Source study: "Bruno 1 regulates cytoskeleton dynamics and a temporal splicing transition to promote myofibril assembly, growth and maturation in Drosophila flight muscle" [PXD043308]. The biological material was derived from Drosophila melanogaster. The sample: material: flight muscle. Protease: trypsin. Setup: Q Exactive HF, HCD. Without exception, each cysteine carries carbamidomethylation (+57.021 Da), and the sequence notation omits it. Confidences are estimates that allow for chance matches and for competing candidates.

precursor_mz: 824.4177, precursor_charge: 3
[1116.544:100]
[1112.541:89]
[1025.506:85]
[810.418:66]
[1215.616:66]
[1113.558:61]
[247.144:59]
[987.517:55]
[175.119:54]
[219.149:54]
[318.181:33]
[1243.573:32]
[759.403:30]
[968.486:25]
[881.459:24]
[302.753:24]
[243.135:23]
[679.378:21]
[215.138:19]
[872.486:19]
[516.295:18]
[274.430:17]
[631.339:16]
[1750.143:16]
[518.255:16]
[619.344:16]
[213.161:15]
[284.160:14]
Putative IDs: {"VFAVSGPVVTAEAMSGSAMYELVR": "90%"}
Modified residues: none
Formula: C109H175N27O34S2
Calculated mass: 2470.2236 Da
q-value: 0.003
From protein: V-type proton ATPase catalytic subunit A isoform 2 (Vha68-2, Q27331)
Peak annotations: 175.12: y1 +R; 679.38: y5; 810.42: y6 +M; 881.46: y7 +A; 968.49: y8 +S; 1025.51: y9 +G; 1112.54: y10 +S; 1243.57: y11 +M; 247.14: b2 +VF; 318.18: b3 +A; 219.15: a2; 213.16: internal LV; 215.14: internal EL-CO; 243.14: internal EL